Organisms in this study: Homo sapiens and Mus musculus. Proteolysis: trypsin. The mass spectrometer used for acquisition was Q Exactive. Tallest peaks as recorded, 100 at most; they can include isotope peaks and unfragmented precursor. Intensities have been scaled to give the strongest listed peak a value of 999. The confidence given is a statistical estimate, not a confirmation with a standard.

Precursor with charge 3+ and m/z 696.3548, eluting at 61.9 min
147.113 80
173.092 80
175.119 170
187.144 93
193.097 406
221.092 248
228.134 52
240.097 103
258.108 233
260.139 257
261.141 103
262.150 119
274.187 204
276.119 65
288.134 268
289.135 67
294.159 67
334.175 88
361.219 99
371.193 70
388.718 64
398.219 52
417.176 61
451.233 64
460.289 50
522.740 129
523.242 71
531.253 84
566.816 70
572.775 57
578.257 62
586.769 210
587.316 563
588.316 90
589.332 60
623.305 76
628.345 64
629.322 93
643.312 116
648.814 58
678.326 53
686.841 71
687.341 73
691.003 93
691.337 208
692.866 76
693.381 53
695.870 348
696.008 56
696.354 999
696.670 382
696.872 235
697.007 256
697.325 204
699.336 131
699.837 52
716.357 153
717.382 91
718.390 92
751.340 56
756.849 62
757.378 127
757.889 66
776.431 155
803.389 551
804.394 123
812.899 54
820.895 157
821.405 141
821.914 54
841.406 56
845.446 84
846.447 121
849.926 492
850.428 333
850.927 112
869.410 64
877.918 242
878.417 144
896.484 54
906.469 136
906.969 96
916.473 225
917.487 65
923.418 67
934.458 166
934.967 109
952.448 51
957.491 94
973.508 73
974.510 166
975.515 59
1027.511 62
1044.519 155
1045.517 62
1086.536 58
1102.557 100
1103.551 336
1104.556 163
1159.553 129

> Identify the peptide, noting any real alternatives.
SSTLGQEERPPEPPPGPPSK
ID confidence: secure, 99%

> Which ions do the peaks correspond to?
y1 +K at 147.113, y8 at 776.431, y8++ at 388.718, y12++ at 628.345, y13++ +E at 692.866, y16++ +GQE at 849.926, y17++ +L at 906.469, b3 +SST at 276.119, y15-NH3++ at 812.899, y16-NH3++ at 841.406, b3-H2O at 258.108, b4-H2O at 371.193, precursor+++ at 696.354, y16++ iso1 at 850.428, y16++ iso2 at 850.927, y17++ iso1 at 906.969
Probably mixed in: GYLNKDTHDQLSEPSEVR (3+, m/z 696.67): y1 at 175.119, b2 at 221.092, y2 at 274.187, b3 at 334.175, y5 at 587.316, b6 at 691.337, y6 at 716.357, y7 at 803.389, y8 at 916.473, y10 at 1159.553